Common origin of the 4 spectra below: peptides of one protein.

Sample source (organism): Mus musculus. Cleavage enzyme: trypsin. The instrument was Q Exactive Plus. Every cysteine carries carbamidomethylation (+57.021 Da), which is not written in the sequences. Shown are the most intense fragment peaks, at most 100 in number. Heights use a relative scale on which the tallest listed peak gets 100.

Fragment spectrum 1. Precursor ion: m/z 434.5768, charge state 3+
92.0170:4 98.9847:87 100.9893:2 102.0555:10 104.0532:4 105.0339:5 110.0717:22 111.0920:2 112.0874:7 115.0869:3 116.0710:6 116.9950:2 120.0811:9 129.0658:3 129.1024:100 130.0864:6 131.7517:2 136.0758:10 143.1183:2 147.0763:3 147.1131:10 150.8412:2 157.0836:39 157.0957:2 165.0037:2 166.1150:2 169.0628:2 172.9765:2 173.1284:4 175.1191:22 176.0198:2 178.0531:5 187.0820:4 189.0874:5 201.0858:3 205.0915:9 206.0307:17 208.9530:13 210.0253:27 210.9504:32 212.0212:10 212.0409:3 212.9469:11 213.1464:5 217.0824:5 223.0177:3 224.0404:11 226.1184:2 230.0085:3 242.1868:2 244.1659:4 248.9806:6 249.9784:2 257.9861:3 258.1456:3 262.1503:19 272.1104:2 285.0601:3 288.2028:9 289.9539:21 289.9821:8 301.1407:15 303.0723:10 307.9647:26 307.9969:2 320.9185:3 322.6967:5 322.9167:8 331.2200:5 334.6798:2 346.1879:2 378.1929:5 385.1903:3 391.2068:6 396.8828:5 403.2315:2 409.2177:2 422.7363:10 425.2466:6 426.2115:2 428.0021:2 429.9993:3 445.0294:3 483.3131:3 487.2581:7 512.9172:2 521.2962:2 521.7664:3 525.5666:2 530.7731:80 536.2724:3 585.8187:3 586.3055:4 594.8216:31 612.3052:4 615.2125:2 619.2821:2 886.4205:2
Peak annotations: 175.12 y1+ +R; 331.22 y2+ +R; 166.12 y2++; 322.70 y5++ +ALE; 422.74 y7++ +AE; 487.26 y8++ +E; 530.77 y9++ +S; 594.82 y10++ +K; 396.88 y10+++; 242.19 b2+ +IK; 521.77 y9-H2O++; 585.82 y10-H2O++; 586.31 y10-NH3++; 102.06 E immonium; 112.09 R-NH3 immonium
Best match: IKSEAEALERR [0.98]

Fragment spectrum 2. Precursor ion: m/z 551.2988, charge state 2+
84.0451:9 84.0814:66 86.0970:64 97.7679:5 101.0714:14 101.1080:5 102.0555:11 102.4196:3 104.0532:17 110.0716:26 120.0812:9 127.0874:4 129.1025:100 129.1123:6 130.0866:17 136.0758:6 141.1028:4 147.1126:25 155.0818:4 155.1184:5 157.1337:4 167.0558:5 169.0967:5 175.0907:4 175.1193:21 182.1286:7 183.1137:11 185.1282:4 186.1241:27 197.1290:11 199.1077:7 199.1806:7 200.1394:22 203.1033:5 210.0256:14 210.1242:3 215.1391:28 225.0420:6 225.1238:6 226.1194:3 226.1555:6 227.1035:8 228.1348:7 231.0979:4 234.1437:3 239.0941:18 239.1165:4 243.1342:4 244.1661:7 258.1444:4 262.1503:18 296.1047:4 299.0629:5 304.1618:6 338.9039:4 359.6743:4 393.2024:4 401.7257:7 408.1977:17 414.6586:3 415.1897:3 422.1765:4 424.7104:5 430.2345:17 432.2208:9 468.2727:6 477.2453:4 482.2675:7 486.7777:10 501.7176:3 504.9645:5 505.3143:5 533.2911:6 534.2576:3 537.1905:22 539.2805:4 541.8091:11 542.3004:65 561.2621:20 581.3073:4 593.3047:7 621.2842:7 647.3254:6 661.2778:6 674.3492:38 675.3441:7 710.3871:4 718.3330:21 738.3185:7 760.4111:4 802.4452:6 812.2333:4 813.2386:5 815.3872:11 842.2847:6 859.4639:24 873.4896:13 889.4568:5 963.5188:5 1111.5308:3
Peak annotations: 175.12 y1+ +R; 304.16 y2+ +E; 432.22 y3+ +Q; 561.26 y4+ +E; 674.35 y5+ +L; 802.45 y6+ +K; 401.73 y6++; 859.46 y7+ +G; 430.23 y7++; 486.78 y8++ +L; 243.13 b2+ +EL; 415.19 y3-NH3+; 225.12 b2-H2O+; 102.06 a1+; 215.14 a2+; 84.05 E-H2O immonium; 84.08 K-NH3 immonium; 86.10 L/I immonium; 101.07 Q immonium; 101.11 K immonium; 129.11 R immonium
Best match: ELGKLEQER [0.99]

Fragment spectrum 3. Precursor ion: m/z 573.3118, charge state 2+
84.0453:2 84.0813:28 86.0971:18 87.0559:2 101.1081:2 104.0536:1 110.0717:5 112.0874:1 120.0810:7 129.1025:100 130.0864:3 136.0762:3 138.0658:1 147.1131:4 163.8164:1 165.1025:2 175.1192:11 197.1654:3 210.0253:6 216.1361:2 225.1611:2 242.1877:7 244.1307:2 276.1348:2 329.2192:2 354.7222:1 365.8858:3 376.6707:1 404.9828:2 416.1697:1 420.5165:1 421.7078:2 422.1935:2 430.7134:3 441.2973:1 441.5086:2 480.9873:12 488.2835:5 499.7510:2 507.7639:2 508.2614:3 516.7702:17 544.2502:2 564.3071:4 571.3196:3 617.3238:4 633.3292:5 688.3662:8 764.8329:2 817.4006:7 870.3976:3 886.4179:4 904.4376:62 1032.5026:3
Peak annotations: 175.12 y1+ +R; 488.28 y4+ +ALE; 617.32 y5+ +E; 688.37 y6+ +A; 817.40 y7+ +E; 904.44 y8+ +S; 516.77 y9++ +K; 242.19 b2+ +IK; 329.22 b3+ +S; 507.76 y9-H2O++; 508.26 y9-NH3++; 225.16 b2-NH3+; 564.31 precursor-H2O++; 216.14 internal-KS; 84.05 E-H2O immonium; 84.08 K-NH3 immonium; 86.10 L/I immonium; 101.11 K immonium; 112.09 R-NH3 immonium
Best match: IKSEAEALER [0.99]

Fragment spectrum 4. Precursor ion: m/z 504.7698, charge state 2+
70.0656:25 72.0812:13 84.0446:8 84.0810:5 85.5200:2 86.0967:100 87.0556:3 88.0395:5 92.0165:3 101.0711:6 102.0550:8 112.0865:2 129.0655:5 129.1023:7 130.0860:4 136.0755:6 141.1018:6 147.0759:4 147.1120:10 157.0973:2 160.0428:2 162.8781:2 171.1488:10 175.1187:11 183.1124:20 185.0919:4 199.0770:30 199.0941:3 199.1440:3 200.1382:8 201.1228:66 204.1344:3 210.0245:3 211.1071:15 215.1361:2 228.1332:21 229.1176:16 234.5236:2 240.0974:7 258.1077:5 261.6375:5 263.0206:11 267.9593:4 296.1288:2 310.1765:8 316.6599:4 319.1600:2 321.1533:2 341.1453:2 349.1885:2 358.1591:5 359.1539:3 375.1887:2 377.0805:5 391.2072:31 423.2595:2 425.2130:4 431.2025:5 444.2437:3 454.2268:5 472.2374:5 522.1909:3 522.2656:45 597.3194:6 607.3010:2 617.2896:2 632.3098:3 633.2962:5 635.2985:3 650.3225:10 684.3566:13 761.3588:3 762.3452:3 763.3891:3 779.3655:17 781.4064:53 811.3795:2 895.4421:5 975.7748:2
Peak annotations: 147.11 y1+ +K; 310.18 y2+ +Y; 423.26 y3+ +L; 597.32 y5+ +SS; 684.36 y6+ +S; 781.41 y7+ +P; 391.21 y7++; 895.44 y8+ +N; 228.13 b2+ +IN; 129.10 y1-H2O+; 130.09 y1-NH3+; 763.39 y7-H2O+; 211.11 b2-NH3+; 200.14 a2+; 157.10 internal-PS-CO; 183.11 internal-SL-H2O; 185.09 internal-PS; 201.12 internal-SL; 359.15 internal-PSSS; 375.19 internal-SSSL; 472.24 internal-PSSSL; 635.30 internal-PSSSLY; 70.07 P immonium; 84.08 K-NH3 immonium; 86.10 L/I immonium; 87.06 N immonium; 136.08 Y immonium
Best match: INPSSSLYK [0.99]

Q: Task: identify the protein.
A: Centriole and centriolar satellite protein OFD1 (Ofd1, Q80Z25).

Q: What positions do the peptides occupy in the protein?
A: INPSSSLYK (116-124), IKSEAEALER (321-330), IKSEAEALERR (321-331), ELGKLEQER (922-930).

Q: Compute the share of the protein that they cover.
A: Coverage: 29 of 1017 residues, 3%.